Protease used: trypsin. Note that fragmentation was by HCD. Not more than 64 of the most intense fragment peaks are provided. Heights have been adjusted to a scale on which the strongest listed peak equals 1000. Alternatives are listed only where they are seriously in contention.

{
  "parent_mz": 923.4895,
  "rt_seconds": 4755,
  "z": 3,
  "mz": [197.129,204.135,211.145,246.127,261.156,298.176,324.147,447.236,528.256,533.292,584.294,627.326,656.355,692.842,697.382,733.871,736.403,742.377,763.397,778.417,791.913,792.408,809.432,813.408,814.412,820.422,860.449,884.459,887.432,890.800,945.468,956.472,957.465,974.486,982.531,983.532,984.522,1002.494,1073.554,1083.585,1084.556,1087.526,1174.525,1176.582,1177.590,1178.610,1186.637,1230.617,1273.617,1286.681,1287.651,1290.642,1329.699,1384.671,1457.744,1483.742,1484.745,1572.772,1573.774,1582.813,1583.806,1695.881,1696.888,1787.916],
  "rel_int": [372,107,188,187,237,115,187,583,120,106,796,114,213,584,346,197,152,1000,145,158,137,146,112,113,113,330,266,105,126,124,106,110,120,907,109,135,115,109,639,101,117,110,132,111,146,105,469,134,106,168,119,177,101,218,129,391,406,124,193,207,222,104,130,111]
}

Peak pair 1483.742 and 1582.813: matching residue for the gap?
Between the peaks lies a gap of 99.071, matching valine (V), for which the residue mass is 99.068.

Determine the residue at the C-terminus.
Lysine, symbol K.

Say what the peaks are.
204.135 y2+ +GK | 261.156 y3+ +G | 447.236 y4+ +W | 584.294 y5+ +H | 697.382 y6+ +I | 860.449 y7+ +Y | 974.486 y8+ +N | 1073.554 y9+ +V | 1186.637 y10+ +L | 1457.744 y13+ +GDV | 1572.772 y14+ +D | 820.422 y22+++ | 197.129 b2+ +VP | 982.531 b9+ | 1083.585 b10+ +T | 656.355 b12++ +ID | 1483.742 b14+ +GD | 742.377 b14++ | 1582.813 b15+ +V | 791.913 b15++ | 957.465 y8-NH3+ | 533.292 b10-H2O++ | 211.145 PL internal | 298.176 PLS internal | 324.147 HW internal | 528.256 NYIH internal | 792.408 b15++ M+1 | 983.532 b9+ M+1 | 1484.745 b14+ M+1 | 1573.774 y14+ M+1 | 1583.806 b15+ M+1

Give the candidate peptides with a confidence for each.
1) VPLSSITHFTIDGDVLVNYIHWGGK	secure